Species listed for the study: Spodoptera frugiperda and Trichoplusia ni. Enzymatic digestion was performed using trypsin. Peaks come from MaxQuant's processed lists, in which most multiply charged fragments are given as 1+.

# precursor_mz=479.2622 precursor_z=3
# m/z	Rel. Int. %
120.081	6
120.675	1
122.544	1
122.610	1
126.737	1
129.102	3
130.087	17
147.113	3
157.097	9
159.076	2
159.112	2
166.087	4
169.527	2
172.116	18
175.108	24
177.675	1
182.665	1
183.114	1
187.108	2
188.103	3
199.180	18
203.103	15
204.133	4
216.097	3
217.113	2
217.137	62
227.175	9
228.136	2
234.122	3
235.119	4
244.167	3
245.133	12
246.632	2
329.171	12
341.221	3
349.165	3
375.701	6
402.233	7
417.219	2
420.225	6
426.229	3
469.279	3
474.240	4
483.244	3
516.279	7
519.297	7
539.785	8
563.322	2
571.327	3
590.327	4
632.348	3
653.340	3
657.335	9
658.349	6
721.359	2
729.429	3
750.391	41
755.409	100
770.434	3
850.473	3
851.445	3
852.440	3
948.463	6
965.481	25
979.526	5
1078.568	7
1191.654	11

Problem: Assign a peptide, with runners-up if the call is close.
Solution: MIILNTPHNPTGK [99%]

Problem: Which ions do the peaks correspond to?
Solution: 129.10: y1-H2O, 130.09: y1-NH3, 147.11: y1, 159.08: internal TG, 187.11: y2-NH3, 188.10: internal NT-CO, 199.18: internal II-CO, 204.13: y2, 216.10: internal NT, 217.14: a2, 227.18: internal II, 228.14: internal LN, 235.12: internal PH, 245.13: b2, 341.22: internal ILN, 349.17: internal PHN, 375.70: y7²⁺, 402.23: y4, 417.22: y8-H2O²⁺, 426.23: y8²⁺, 474.24: y9-H2O²⁺, 483.24: y9²⁺, 516.28: y5, 539.79: y10²⁺, 653.34: y6, 750.39: y7, 851.45: y8, 948.46: y9-NH3, 965.48: y9, 1078.57: y10, 1191.65: y11

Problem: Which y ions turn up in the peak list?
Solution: y1, y2, y4, y5, y6, y7, y8, y9, y10 and y11.

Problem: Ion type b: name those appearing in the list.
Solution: b2.

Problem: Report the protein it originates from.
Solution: Kynurenine--oxoglutarate transaminase 3-like (LOC113494547, A0A7E5VK84, Trichoplusia ni), residues 221 to 233 (shared; other genes: 1).